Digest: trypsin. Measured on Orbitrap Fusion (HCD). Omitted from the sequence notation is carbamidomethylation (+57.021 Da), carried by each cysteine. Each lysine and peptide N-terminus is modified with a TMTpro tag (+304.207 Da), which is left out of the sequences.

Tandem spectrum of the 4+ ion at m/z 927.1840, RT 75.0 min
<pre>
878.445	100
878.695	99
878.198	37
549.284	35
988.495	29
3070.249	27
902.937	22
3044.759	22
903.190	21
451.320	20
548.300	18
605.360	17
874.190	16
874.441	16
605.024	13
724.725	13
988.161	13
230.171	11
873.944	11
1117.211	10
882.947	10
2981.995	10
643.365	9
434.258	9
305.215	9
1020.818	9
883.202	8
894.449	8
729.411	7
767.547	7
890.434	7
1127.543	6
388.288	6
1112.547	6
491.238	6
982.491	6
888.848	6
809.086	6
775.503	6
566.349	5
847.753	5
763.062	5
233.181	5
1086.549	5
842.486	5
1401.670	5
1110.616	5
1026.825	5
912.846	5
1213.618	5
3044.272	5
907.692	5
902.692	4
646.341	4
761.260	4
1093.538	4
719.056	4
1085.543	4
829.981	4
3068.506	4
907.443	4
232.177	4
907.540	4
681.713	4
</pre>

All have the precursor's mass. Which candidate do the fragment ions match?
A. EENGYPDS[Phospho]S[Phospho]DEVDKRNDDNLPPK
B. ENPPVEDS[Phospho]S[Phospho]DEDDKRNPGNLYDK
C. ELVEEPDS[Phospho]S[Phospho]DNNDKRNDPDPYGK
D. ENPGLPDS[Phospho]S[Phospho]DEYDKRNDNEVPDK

B fits best. Tally of matched b and y ions: 2 for A, 13 for B, 2 for C and 4 for D.

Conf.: confident
Fragment ions:
305.215 → cleaved tag
434.258 → b1
451.320 → y1
548.300 → b2
566.349 → y2
605.024 → y10^3+
605.360 → y10^3+ 13C
643.365 → y11^3+
681.713 → y12^3+
724.725 → y13^3+
729.411 → y3
763.062 → y14^3+
842.486 → y4
902.692 → prec-98^4+
1085.543 → b7
1086.549 → b7 13C
1110.616 → y7